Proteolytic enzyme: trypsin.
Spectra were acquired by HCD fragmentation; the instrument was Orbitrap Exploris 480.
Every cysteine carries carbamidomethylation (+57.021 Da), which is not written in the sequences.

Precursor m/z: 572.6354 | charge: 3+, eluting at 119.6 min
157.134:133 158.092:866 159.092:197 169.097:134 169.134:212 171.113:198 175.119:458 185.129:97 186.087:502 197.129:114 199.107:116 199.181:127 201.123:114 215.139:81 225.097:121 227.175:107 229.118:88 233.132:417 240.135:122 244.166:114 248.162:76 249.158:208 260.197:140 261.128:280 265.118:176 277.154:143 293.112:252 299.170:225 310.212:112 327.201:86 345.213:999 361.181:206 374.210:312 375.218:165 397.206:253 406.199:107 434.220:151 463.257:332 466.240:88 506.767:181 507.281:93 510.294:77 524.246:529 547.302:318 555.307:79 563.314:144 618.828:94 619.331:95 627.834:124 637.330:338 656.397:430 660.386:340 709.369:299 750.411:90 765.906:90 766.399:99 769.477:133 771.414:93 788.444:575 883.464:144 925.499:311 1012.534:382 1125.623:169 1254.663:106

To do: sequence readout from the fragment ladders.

Precursor m/z 572.6354, charge 3+, neutral mass 1714.884 Da.

y ions read from the C-terminal end; the starting point is water plus a proton (19.018):
y1 175.119: +156.101 = R
y3 434.220: +259.101 = possibly C(+57.02) + V, or M + Q
y4 547.302: +113.082 = L/I
y5 660.386: +113.084 = L/I
y6 788.444: +128.058 = Q
y7 925.499: +137.055 = H
y8 1012.534: +87.035 = S
y9 1125.623: +113.089 = L/I
y10 1254.663: +129.040 = E
Last y -> MH+ (whole peptide): 461.23 = an unresolved gap

b series | from N-terminus | start H+ (1.007):
b2 186.087: +185.080 = possibly A + N, or G + Q
b3 299.170: +113.083 = L/I

Between the cleavages of b 299.170 and y 1254.663, by the precursor mass: 163.07 = Y

These steps get as far as {185.080}LYELSHQLL{259.101}R, leaving the gaps open. Read L as L or I.

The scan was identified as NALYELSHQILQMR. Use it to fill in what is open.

NA accounts for the 185.080 gap (calc. 185.080).
QM accounts for the 259.101 gap (calc. 259.099).
Its calculated mass is 1714.882 Da, and the precursor gives 1714.884.

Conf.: firm, 99%
Peak assignments:
a2: 158.09
y6: 788.44
b2: 186.09
y1: 175.12
y8: 1012.53
y5: 660.39
y7²⁺: 463.26
y4: 547.30
y7: 925.50
y11²⁺: 709.37
int YE: 293.11
b3: 299.17
int LY-CO: 249.16
y8²⁺: 506.77
int YE-CO: 265.12
y9: 1125.62
y3: 434.22
y9²⁺: 563.31
int LY: 277.15
int AL-CO: 157.13
int IL-CO: 199.18
y10²⁺: 627.83
int SH: 225.10
int LS: 201.12
int IL: 227.18
int LYE: 406.20
y10: 1254.66
int AL: 185.13
y10-H2O²⁺ iso1: 619.33
y10-H2O²⁺: 618.83
y6-NH3: 771.41
y12²⁺: 765.91
int LSHQ: 466.24